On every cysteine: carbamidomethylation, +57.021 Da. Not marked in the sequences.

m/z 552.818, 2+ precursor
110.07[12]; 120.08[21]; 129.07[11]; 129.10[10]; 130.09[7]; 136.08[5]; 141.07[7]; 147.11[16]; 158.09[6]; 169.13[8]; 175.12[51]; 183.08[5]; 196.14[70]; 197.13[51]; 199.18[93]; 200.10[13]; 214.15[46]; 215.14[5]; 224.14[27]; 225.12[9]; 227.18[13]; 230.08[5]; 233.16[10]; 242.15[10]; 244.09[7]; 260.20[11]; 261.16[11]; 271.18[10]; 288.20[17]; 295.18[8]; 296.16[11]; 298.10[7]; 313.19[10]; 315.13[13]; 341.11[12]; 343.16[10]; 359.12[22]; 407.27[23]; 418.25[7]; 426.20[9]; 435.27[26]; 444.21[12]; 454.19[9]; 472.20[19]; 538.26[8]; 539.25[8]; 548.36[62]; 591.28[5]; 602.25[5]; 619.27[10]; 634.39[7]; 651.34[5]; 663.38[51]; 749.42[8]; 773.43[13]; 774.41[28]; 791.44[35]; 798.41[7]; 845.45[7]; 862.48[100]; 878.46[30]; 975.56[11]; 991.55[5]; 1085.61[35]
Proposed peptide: LIEDNIFIK [almost certain]
Chemical formula: C52H85N11O15 | Backbone bonds with an ion: 7 of 8 | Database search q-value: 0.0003 | Neutral mass: 1103.621 Da
Assigned peaks:
110.07[12] (?); 120.08[21] (F immonium); 129.07[11] (?); 129.10[10] (y1-H2O); 130.09[7] (y1-NH3); 136.08[5] (?); 141.07[7] (?); 147.11[16] (y1); 158.09[6] (?); 169.13[8] (?); 175.12[51] (?); 183.08[5] (?); 196.14[70] (?); 197.13[51] (?); 199.18[93] (a2); 200.10[13] (?); 214.15[46] (?); 215.14[5] (?); 224.14[27] (?); 225.12[9] (?); 227.18[13] (b2); 230.08[5] (?); 233.16[10] (?); 242.15[10] (?); 244.09[7] (?); 260.20[11] (y2); 261.16[11] (?); 271.18[10] (?); 288.20[17] (?); 295.18[8] (?); 296.16[11] (?); 298.10[7] (?); 313.19[10] (?); 315.13[13] (?); 341.11[12] (?); 343.16[10] (?); 359.12[22] (?); 407.27[23] (y3); 418.25[7] (?); 426.20[9] (?); 435.27[26] (?); 444.21[12] (?); 454.19[9] (?); 472.20[19] (?); 538.26[8] (?); 539.25[8] (?); 548.36[62] (?); 591.28[5] (?); 602.25[5] (?); 619.27[10] (?); 634.39[7] (y5); 651.34[5] (?); 663.38[51] (?); 749.42[8] (y6); 773.43[13] (?); 774.41[28] (?); 791.44[35] (?); 798.41[7] (?); 845.45[7] (?); 862.48[100] (?); 878.46[30] (y7); 975.56[11] (?); 991.55[5] (y8); 1085.61[35] (?)
Probable second peptide in the scan: QLAQDLFLR (2+, m/z 552.31): y1 175.12, b2 242.15, y2 288.20, b3 313.19, y3 435.27, y4 548.36, y5 663.38, y6 791.44, y7 862.48, y8 975.56

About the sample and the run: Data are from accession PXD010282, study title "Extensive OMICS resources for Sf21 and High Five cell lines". Species in the dataset: Spodoptera frugiperda and Trichoplusia ni. Recorded for this sample: strain: Sf21; material: cells; extract: tryptic peptides, high pH reversed-phase prefractionated; method: MaxQuant Andromeda peak list, HCD FTMS. Enzyme used for proteolysis: trypsin. The peak lists were processed by MaxQuant, which moves fragments of known charge to their 1+ m/z.